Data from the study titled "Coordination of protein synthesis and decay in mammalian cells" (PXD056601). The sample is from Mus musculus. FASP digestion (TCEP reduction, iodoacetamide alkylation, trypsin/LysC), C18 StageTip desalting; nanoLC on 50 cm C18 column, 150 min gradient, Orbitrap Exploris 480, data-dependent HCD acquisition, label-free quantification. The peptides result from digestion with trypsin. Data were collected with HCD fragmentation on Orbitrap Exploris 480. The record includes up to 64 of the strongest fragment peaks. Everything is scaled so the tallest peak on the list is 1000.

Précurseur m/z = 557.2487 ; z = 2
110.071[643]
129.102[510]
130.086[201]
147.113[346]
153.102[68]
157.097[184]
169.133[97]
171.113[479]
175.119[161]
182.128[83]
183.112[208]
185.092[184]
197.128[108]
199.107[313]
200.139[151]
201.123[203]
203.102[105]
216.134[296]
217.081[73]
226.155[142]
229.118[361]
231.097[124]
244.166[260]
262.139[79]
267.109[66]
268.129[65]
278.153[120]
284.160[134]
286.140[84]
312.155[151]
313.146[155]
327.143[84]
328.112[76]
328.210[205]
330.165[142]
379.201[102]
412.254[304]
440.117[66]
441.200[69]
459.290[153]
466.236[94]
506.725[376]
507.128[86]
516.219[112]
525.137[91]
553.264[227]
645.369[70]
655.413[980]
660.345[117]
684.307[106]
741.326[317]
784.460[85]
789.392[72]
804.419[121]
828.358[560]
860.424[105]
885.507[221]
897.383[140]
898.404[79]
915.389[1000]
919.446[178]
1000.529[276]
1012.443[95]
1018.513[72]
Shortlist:
1. TPSSGMSSTMK - 0.99
Modifications: none
Calculated mass: 1112.4842 Da
Share of listed intensity explained: 40%
Backbone bonds with an ion: 10 of 10
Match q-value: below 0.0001
Neutral mass: 1112.483 Da
Residues the ladder does not order: none
Assigned peaks:
915.389,y(9)
828.358,y(8)
129.102,y(1)-H2O
171.113,a(2)
506.725,y(10)++
147.113,y(1)
741.326,y(7)
199.107,b(2)
553.264,y(5)
130.086,y(1)-NH3
897.383,y(9)-H2O
278.153,y(2)
684.307,y(6)
379.201,y(3)
1012.443,y(10)
466.236,y(4)
286.140,b(3)
268.129,b(3)-H2O
Another precursor seems to contribute: IDTEPVSKPK (2+), giving b(2) 229.118, y(2) 244.166, b(3) 330.165, y(4) 459.290, y(6) 655.413, y(7) 784.460, y(8) 885.507, y(9) 1000.529